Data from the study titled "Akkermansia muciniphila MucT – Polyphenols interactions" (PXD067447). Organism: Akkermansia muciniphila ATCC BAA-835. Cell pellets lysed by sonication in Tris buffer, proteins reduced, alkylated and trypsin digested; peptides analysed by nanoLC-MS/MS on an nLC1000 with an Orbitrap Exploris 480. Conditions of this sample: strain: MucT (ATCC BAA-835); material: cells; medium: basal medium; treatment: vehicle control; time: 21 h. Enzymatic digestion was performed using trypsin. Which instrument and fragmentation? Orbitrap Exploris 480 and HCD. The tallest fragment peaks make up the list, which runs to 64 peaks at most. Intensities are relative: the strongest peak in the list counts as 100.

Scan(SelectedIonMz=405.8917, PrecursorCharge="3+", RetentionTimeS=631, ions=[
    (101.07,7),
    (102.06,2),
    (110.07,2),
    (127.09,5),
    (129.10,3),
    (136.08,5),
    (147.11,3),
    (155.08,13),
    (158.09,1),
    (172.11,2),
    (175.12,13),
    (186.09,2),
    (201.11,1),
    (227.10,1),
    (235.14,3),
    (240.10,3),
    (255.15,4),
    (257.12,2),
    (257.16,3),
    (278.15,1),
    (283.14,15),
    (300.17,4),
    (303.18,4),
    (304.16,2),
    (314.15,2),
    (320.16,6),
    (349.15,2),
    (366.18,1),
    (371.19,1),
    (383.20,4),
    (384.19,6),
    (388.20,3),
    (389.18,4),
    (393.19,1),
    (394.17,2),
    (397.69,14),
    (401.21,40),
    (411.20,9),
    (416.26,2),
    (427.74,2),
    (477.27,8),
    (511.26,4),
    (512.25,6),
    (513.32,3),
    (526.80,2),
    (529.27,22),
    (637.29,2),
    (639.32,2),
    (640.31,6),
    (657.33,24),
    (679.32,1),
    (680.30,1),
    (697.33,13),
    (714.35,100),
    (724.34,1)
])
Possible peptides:
- YVVLGHSERR, 90%
Mods: none
Theoretical neutral mass: 1214.6520 Da
Error: +1.0 ppm
Matched intensity: 11%
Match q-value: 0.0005
Source protein: Triosephosphate isomerase (tpiA, B2UP29)
Protein positions: 93-102
Precursor neutral mass: 1214.653 Da
Fragment matches:
  102.06 imm. E
  110.07 imm. H
  136.08 imm. Y
  158.09 y_1-NH3
  175.12 y_1
  235.14 a_2
  371.19 y_6(2+)
  427.74 y_7(2+)
  477.27 y_8(2+)
  526.80 y_9(2+)
  724.34 y_6-NH3